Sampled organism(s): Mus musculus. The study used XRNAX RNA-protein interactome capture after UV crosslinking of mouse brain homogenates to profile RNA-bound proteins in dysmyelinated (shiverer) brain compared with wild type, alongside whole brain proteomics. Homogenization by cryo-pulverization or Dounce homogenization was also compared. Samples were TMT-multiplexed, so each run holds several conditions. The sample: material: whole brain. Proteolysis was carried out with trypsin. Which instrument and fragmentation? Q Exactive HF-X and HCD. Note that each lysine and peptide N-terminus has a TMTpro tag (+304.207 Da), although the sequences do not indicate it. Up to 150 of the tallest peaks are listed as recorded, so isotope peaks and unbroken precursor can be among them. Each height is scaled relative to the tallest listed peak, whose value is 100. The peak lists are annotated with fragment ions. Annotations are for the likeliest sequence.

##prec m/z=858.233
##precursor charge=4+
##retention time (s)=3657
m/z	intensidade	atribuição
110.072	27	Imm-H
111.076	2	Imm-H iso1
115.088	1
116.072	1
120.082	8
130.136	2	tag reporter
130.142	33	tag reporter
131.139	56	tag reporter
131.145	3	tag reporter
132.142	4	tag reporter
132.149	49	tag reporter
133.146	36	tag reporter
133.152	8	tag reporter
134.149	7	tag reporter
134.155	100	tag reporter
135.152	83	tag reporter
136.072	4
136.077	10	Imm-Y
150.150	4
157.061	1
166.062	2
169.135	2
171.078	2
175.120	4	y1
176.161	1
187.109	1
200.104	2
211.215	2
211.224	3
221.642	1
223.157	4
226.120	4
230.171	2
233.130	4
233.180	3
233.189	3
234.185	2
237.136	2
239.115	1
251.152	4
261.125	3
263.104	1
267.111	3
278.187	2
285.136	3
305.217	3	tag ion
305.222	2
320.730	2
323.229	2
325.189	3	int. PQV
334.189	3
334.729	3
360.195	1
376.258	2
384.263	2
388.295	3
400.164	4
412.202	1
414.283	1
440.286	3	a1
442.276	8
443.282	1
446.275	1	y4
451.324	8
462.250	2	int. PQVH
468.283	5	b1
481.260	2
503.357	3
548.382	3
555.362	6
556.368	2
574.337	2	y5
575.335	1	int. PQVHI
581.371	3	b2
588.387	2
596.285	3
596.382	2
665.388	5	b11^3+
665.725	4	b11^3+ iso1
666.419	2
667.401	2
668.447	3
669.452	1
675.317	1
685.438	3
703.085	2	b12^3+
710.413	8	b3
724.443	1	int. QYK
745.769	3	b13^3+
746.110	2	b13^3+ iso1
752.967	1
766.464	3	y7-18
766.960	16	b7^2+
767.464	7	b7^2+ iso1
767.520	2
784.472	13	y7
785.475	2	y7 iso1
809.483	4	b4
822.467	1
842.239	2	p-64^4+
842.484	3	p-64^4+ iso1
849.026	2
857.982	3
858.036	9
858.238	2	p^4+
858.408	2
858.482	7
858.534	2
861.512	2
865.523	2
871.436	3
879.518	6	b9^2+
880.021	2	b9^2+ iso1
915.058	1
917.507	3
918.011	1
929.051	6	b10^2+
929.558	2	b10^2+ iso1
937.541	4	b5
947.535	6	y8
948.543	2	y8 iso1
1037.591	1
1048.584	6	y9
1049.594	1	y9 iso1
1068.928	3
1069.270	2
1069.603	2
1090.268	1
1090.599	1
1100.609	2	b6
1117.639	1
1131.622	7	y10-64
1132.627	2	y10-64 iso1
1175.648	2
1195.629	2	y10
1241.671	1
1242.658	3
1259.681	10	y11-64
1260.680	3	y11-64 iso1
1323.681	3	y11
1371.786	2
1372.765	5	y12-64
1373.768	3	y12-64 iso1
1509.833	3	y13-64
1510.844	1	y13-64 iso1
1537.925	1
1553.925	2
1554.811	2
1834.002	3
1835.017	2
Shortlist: {"YLEVQYKPQVHIQM[+15.9949]TYPLQGLTR": 0.99}
Mods: oxidation on M14
Chemical formula: C145[13C]14H251N35[15N]4O42S
Calculated monoisotopic mass: 3428.8776 Da
Share of listed intensity explained: 73%
Bond coverage: 18 of 22
Protein's organism: Mus musculus
Neutral mass: 3428.903 Da